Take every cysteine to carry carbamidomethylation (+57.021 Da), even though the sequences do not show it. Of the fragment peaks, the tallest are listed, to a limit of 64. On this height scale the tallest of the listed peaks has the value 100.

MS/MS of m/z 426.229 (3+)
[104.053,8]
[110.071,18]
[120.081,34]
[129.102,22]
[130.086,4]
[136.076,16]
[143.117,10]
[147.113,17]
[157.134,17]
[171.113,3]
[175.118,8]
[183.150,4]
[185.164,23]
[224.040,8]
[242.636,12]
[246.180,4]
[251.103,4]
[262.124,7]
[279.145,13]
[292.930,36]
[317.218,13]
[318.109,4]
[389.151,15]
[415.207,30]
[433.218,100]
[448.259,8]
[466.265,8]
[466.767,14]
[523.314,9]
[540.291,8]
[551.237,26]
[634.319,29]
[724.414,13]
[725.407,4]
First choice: ERFPLDAMAVK
Chance of being right: 99%
Modified residues: none
Formula: C57H93N15O16S
Bond coverage: 6 of 10
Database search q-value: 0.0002
Precursor neutral mass: 1275.665 Da
Order taken from the database: E1-F3, P4-L5, D6-A7
Fragment matches: [(104.053, "imm(M)"), (120.081, "imm(F)"), (129.102, "y1-H2O"), (130.086, "y1-NH3"), (143.117, "int. AV-CO"), (147.113, "y1"), (171.113, "int. AV"), (246.180, "y2"), (317.218, "y3"), (318.109, "int. DAM"), (389.151, "int. DAMA"), (415.207, "b7++"), (433.218, "b3"), (448.259, "y4"), (634.319, "y6")]

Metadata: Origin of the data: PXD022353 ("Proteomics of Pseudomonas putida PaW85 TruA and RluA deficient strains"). Taxonomy: Pseudomonas putida KT2440. Sample details: strain: PaW85 (KT2440 isogenic); material: whole cells; genotype: wild type; medium: M9 glucose + casamino acids; time: mid-log phase. For digestion, trypsin was used. Source instrument: LTQ Orbitrap XL.